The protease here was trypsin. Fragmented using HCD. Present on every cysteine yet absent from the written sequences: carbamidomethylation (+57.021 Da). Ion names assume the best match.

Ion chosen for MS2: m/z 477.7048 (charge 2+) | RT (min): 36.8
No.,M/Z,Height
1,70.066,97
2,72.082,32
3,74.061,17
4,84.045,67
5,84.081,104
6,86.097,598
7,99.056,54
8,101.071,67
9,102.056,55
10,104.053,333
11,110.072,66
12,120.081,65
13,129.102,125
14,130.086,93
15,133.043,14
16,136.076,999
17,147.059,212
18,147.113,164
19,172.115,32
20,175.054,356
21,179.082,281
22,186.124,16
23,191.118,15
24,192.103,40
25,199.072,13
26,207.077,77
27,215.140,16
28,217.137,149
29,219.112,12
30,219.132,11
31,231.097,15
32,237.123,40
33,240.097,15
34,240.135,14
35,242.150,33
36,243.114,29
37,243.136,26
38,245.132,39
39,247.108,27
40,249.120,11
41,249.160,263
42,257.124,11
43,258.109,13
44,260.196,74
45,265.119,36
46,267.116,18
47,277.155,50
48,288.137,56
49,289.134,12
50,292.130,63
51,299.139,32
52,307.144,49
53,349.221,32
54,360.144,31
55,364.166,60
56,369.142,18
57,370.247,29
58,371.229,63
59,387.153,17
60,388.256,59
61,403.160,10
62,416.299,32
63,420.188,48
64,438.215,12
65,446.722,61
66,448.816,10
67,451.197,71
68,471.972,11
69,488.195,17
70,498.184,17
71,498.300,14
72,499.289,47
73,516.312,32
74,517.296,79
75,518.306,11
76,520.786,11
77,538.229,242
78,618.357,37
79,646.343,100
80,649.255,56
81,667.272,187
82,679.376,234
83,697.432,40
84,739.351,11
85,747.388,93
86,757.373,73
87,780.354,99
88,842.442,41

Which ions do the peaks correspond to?
imm(E-18) 84.05; imm(K-17) 84.08; imm(L/I) 86.10; imm(E) 102.06; imm(M) 104.05; y1-18 129.10; y1-17 130.09; imm(C(cam)) 133.04; a1 147.06; y1 147.11; b1 175.05; b2 288.14; y2-18 289.13; y2 307.14; y3 364.17; y4 451.20; y5 538.23; y6-18 649.26; y6 667.27; y7 780.35

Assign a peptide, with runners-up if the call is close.
[Carbamyl]-MLESSGCK 99%

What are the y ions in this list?
y1, y2, y3, y4, y5, y6 and y7.